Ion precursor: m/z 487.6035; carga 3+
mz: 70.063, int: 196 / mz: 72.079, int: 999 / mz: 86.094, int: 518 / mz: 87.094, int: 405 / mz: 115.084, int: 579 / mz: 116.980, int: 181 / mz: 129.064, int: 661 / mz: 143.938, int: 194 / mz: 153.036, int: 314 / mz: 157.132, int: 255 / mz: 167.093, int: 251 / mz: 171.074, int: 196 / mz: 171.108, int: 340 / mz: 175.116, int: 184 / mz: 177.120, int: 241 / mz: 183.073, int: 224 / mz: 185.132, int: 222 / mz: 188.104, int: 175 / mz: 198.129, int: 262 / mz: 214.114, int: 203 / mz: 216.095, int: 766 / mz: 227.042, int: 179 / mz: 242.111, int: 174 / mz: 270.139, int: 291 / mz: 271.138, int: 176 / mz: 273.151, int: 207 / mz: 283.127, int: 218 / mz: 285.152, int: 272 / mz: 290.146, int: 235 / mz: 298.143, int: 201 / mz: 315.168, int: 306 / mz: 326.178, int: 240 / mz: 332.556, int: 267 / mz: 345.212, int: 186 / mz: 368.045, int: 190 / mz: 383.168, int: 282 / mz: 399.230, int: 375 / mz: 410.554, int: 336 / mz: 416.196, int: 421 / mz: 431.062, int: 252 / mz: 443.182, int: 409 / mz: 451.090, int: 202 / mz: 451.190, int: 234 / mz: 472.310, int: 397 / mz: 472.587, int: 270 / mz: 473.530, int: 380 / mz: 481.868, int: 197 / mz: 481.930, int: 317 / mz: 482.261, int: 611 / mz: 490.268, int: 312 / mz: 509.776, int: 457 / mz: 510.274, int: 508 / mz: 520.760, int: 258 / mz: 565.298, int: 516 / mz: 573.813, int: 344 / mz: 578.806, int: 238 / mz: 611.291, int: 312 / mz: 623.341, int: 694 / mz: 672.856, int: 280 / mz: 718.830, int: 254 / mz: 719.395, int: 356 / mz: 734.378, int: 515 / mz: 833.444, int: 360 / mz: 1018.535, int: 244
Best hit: TNVQDALTSIKDR 90%
Modifications: none | Monoisotopic mass: 1459.7631 Da | Error: +17.5 ppm | Matched intensity: 33% | Bonds covered: 6 of 12 | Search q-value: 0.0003 | Organism: Haloferax mediterranei | Neutral mass: 1459.789 Da
Ions assigned: 175.12 -> y1 | 290.15 -> y2 | 719.40 -> y6 | 1018.54 -> y9 | 509.78 -> y9^2 | 573.81 -> y10^2 | 623.34 -> y11^2 | 216.10 -> b2 | 315.17 -> b3 | 565.30 -> y10-NH3^2 | 298.14 -> b3-NH3 | 611.29 -> b6-H2O | 188.10 -> a2 | 72.08 -> immonium V | 86.09 -> immonium L/I | 510.27 -> y9^2 isotope

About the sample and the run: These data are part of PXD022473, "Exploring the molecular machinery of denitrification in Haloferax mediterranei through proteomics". organism=Haloferax mediterranei ATCC 33500. The sample: strain: R-4 (ATCC 33500); material: membrane fraction (detergent micelles); genotype: wild type; treatment: anaerobic with 50 mM nitrate (denitrifying); time: 6 days anaerobic incubation; medium: 20% salt water with 0.5% yeast extract; extract: Triton X-100 solubilised membrane proteins; method: reversed-phase peptide LC, positive ESI QTOF, Auto MS/MS. Digestion was done with trypsin. The spectra were recorded with CID fragmentation.